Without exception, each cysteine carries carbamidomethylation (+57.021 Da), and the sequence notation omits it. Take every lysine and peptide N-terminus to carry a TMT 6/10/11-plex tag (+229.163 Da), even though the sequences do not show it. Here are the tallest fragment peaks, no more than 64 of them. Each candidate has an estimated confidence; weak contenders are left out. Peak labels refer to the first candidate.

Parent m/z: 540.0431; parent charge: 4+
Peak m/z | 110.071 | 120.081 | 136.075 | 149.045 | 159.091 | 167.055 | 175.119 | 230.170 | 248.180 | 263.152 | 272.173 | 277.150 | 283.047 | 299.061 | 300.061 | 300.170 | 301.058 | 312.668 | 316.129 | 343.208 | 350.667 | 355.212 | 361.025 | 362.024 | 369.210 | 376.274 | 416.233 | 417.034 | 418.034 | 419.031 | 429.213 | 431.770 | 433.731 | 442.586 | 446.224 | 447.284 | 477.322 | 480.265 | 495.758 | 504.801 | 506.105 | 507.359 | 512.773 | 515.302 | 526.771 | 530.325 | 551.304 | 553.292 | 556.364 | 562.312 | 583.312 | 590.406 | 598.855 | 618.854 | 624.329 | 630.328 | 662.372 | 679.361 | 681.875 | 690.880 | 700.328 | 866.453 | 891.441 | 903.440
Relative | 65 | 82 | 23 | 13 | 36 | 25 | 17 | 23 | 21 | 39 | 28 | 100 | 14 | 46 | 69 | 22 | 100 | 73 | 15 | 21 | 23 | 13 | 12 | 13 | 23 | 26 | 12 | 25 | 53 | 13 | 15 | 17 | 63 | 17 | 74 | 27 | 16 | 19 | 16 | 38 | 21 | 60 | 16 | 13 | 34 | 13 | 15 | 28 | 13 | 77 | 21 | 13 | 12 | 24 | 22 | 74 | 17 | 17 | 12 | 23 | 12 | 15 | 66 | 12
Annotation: y1 +K at 376.274, y3++ +CK at 447.284, y4++ +D at 504.801, y5++ +D at 562.312, y6++ +L at 618.854, y7++ +S at 662.372, y8++ +G at 690.880, b3 +VN(+0.98)A at 515.302, b4 +D at 630.328, b12++ at 891.441, y8-H2O++ at 681.875, b7-H2O at 903.440, F immonium at 120.081, intact tag at 230.170
Proposed sequence: VN(+0.98)ADFGSLDDCKK
Match confidence: 95%
Not ruled out: none found
Modifications: deamidation on N2
Calculated mass: 2156.1392 Da
Precursor mass error: +1.9 ppm
Bond coverage: 9 of 12
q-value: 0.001

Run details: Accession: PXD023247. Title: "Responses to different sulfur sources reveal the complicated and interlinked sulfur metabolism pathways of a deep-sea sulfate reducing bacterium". The sample was taken from Oceanidesulfovibrio marinus. The sample: run type: fraction series; strain: CS1; material: cells. The proteins were cleaved with trypsin. Spectra from Q Exactive Plus, fragmentation method HCD.